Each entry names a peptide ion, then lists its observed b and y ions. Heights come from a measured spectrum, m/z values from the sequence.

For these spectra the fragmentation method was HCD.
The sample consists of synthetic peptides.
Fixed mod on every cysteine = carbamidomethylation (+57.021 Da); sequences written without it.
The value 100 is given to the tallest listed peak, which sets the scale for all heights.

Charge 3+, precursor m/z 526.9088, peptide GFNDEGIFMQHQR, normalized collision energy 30
[175.1190, 18] (y1)
[205.0972, 27] (b2)
[284.6512, 1] (y4++)
[303.1775, 25] (y2)
[319.1401, 5] (b3)
[350.1714, 9] (y5++)
[423.7056, 43] (y6++)
[434.1670, 1] (b4)
[440.2365, 33] (y3)
[480.2476, 8] (y7++)
[508.7584, 50] (y8++)
[568.2950, 43] (y4)
[573.2797, 27] (y9++)
[630.7932, 28] (y10++)
[687.8146, 54] (y11++)
[699.3355, 56] (y5)
[846.4039, 100] (y6)
[959.4880, 9] (y7)
[1016.5095, 24] (y8)
[1145.5520, 6] (y9)

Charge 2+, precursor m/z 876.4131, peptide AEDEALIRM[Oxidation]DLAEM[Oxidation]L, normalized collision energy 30
[132.1019, 3] (y1)
[201.0870, 31] (b2)
[279.1373, 100] (y2)
[316.1139, 51] (b3)
[408.1799, 19] (y3)
[445.1565, 13] (b4)
[479.2170, 11] (y4)
[516.1936, 18] (b5)
[523.2527, 4] (b9++)
[580.7662, 19] (b10++)
[629.2777, 22] (b6)
[637.3083, 16] (b11++)
[672.8268, 8] (b12++)
[737.3481, 8] (b13++)
[742.3618, 4] (b7)
[898.4629, 14] (b8)
[1010.4645, 26] (y8)
[1045.4983, 7] (b9)
[1123.5486, 17] (y9)
[1160.5253, 38] (b10)
[1236.6327, 10] (y10)
[1273.6093, 44] (b11)
[1307.6698, 7] (y11)
[1344.6464, 39] (b12)
[1473.6890, 39] (b13)

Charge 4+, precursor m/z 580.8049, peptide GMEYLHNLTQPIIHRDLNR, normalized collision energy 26
[175.1190, 2] (y1)
[189.0692, 13] (b2)
[318.1118, 2] (b3)
[337.1906, 1] (y5++)
[378.5561, 11] (y9+++)
[402.2459, 2] (y3)
[462.2621, 1] (y7++)
[530.2501, 6] (b9++)
[567.3306, 94] (y9++)
[576.3202, 18] (y14+++)
[594.2793, 2] (b10++)
[614.0148, 11] (y15+++)
[631.3598, 16] (y10++)
[668.3693, 30] (y16+++)
[681.8837, 12] (y11++)
[711.3835, 100] (y17+++)
[738.4257, 5] (y12++)
[795.4471, 12] (y13++)
[863.9766, 3] (y14++)
[958.4451, 2] (b8)
[1059.4928, 2] (b9)
[1187.5514, 2] (b10)

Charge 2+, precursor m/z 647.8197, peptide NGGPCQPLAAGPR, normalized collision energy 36
[172.0717, 10] (b2)
[175.1190, 2] (y1)
[229.0931, 4] (b3)
[272.1717, 2] (y2)
[326.1459, 4] (b4)
[329.1932, 7] (y3)
[341.2057, 1] (y7++)
[400.2303, 9] (y4)
[471.2674, 10] (y5)
[485.2504, 1] (y9++)
[486.1765, 1] (b5)
[533.7767, 6] (y10++)
[584.3515, 4] (y6)
[614.2351, 1] (b6)
[681.4042, 100] (y7)
[809.4628, 21] (y8)
[969.4935, 12] (y9)
[1066.5463, 13] (y10)
[1123.5677, 2] (y11)
[1180.5891, 1] (y12)

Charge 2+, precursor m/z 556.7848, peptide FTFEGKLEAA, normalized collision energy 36
[161.0921, 29] (y2)
[249.1234, 100] (b2)
[290.1347, 2] (y3)
[396.1918, 2] (b3)
[403.2187, 6] (y4)
[432.7267, 2] (y8++)
[525.2344, 3] (b4)
[531.3137, 12] (y5)
[588.3351, 60] (y6)
[710.3508, 1] (b6)
[717.3777, 33] (y7)
[823.4349, 6] (b7)
[864.4462, 23] (y8)
[952.4775, 5] (b8)
[965.4938, 5] (y9)

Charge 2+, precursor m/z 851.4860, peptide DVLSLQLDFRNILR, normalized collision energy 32
[175.1190, 48] (y1)
[215.1026, 36] (b2)
[288.2030, 6] (y2)
[328.1867, 17] (b3)
[401.2871, 3] (y3)
[415.2187, 18] (b4)
[467.2669, 3] (y7++)
[515.3300, 9] (y4)
[523.8089, 2] (y8++)
[528.3028, 4] (b5)
[587.8382, 5] (y9++)
[594.3246, 1] (b10++)
[644.3802, 10] (y10++)
[651.3461, 1] (b11++)
[656.3614, 5] (b6)
[671.4311, 1] (y5)
[687.8962, 8] (y11++)
[707.8881, 2] (b12++)
[744.4383, 12] (y12++)
[769.4454, 4] (b7)
[793.9725, 100] (y13++)
[818.4995, 43] (y6)
[884.4724, 4] (b8)
[933.5265, 5] (y7)
[1046.6106, 4] (y8)
[1174.6691, 3] (y9)
[1187.6418, 3] (b10)
[1287.7532, 1] (y10)
[1301.6848, 3] (b11)
[1374.7852, 3] (y11)
[1414.7689, 6] (b12)
[1527.8529, 17] (b13)

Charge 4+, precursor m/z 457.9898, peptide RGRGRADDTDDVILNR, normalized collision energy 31
[175.1190, 6] (y1)
[185.6191, 1] (b3++)
[195.1227, 1] (b5+++)
[201.6266, 1] (y3++)
[214.1299, 1] (b2)
[218.8017, 1] (b6+++)
[257.1440, 10] (b7+++)
[258.1686, 3] (y4++)
[289.1619, 10] (y2)
[292.1804, 1] (b5++)
[295.4864, 19] (b8+++)
[307.7029, 1] (y5++)
[327.6990, 1] (b6++)
[329.1689, 1] (b9+++)
[367.5112, 17] (b10+++)
[370.2310, 1] (b3)
[385.2124, 9] (b7++)
[402.2459, 47] (y3)
[405.8535, 100] (b11+++)
[427.2524, 1] (b4)
[438.8763, 6] (b12+++)
[442.7259, 4] (b8++)
[476.5710, 1] (b13+++)
[493.2498, 1] (b9++)
[514.2657, 1] (b14+++)
[515.3300, 28] (y4)
[539.2764, 1] (y14+++)
[550.7632, 6] (b10++)
[588.2806, 1] (y10++)
[608.2767, 22] (b11++)
[614.3984, 4] (y5)
[657.8109, 7] (b12++)
[714.3529, 1] (b13++)
[729.4254, 2] (y6)
[844.4523, 1] (y7)
[945.5000, 1] (y8)
[1060.5270, 1] (y9)